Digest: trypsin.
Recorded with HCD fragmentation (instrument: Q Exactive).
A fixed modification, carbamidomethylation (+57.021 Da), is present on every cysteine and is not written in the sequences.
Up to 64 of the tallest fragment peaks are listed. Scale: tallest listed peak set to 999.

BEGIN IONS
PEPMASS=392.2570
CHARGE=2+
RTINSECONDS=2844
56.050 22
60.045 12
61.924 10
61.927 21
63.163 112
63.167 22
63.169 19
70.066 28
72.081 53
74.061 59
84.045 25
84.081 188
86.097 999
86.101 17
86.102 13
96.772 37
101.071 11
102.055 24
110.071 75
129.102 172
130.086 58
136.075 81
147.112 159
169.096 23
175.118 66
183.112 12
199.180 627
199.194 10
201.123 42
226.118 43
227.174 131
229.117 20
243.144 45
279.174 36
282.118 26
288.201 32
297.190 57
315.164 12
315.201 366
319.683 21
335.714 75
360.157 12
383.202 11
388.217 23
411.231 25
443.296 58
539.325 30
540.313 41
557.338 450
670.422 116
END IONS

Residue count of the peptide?
Length: 7 residues.

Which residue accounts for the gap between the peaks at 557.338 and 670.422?
Taking the difference yields 113.084, in agreement with leucine or isoleucine (L/I), residue mass 113.084.

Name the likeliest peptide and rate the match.
1. LINKPAK | 99%

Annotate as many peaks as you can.
ion	m/z
Imm-P	70.066
Imm-K-NH3	84.081
Imm-L/I	86.097
y1-H2O	129.102
y1-NH3	130.086
y1	147.112
int(PA)	169.096
a2	199.180
y2-NH3	201.123
b2	227.174
int(NK)	243.144
y5++	279.174
y3-H2O	297.190
y3	315.201
y6++	335.714
int(NKPA)	411.231
y4	443.296
y5-NH3	540.313
y5	557.338
y6	670.422